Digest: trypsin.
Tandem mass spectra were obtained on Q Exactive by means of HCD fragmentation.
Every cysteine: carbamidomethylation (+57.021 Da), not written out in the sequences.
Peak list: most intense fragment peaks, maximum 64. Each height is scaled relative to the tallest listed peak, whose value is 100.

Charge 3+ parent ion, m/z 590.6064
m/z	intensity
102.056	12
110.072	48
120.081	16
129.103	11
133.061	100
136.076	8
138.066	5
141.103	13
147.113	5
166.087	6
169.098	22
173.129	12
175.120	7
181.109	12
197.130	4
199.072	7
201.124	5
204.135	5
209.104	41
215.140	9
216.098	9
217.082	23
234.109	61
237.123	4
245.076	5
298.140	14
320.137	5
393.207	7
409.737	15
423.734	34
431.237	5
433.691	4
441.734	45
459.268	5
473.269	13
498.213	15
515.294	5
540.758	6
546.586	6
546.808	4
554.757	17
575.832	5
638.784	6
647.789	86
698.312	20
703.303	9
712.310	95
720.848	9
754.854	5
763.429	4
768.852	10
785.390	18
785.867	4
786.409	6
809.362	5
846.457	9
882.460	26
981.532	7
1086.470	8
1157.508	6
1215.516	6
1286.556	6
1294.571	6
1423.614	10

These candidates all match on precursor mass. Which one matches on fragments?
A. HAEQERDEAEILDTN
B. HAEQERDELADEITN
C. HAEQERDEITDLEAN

B, which is HAEQERDELADEITN.

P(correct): 99%
Peak annotations: {"y1+": 133.061, "b12++": 712.310, "b11++": 647.789, "y2+": 234.109, "immonium H": 110.072, "b2+": 209.104, "y2-NH3+": 217.082, "b9++": 554.757, "b8++": 498.213, "immonium E": 102.056, "a2+": 181.109, "b12+": 1423.614, "b13++": 768.852, "b12-H2O++": 703.303, "y2-H2O+": 216.098, "internal IT": 215.140, "b11-H2O++": 638.784, "b11+": 1294.571, "b3-H2O+": 320.137, "internal DE": 245.076, "internal IT-H2O": 197.130, "b7++": 433.691}